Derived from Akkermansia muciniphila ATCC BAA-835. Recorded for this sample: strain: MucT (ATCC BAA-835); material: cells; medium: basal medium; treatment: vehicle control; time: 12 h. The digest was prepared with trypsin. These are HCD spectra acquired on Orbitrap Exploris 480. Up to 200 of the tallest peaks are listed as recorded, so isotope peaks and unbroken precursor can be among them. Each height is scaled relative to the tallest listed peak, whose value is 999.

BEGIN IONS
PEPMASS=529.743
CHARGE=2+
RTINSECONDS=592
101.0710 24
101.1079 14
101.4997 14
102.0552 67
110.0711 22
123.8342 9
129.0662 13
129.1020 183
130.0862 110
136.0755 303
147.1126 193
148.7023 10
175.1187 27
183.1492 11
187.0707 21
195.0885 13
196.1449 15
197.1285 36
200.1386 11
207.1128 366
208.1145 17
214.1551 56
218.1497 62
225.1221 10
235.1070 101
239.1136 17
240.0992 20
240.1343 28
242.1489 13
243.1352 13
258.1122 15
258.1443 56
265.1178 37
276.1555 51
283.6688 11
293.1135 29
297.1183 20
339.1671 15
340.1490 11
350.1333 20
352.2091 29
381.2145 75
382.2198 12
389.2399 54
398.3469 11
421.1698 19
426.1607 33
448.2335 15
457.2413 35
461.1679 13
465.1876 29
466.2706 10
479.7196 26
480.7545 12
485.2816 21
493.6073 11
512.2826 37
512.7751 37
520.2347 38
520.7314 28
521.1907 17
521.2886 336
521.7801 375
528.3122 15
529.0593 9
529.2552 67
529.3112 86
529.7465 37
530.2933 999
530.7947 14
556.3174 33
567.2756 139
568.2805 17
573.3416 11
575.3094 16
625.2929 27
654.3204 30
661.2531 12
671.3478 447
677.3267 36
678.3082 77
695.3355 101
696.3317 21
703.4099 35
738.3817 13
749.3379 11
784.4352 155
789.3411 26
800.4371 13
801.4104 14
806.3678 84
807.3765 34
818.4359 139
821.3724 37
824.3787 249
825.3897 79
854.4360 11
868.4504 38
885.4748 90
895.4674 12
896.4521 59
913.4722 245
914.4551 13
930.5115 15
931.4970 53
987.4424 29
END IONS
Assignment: AYEQGEYAK (confident)
Explained intensity: 34%
Bond coverage: 7 of 8
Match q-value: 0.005
From protein: TPR repeat-containing protein (Amuc_1776, B2UMN8)
Species: Akkermansia muciniphila
Assignments:
147.1126 y1
218.1497 y2
381.2145 y3
567.2756 y5
695.3355 y6
824.3787 y7
987.4424 y8
235.1070 b2
129.1020 y1-H2O
130.0862 y1-NH3
200.1386 y2-H2O
677.3267 y6-H2O
678.3082 y6-NH3
339.1671 y6-H2O++
806.3678 y7-H2O
207.1128 a2
529.7465 precursor++
350.1333 int GEY
421.1698 int YEQ
101.0710 imm Q
101.1079 imm K
102.0552 imm E
136.0755 imm Y
208.1145 a2 isotope
382.2198 y3 isotope
568.2805 y5 isotope
807.3765 y7-H2O isotope
Looks chimeric with: RLTNADLEK, charge 2, m/z 530.29; its peaks: y2 276.1555, y3 389.2399, b4 485.2816, b5 556.3174, b6 671.3478, b7 784.4352, b8 913.4722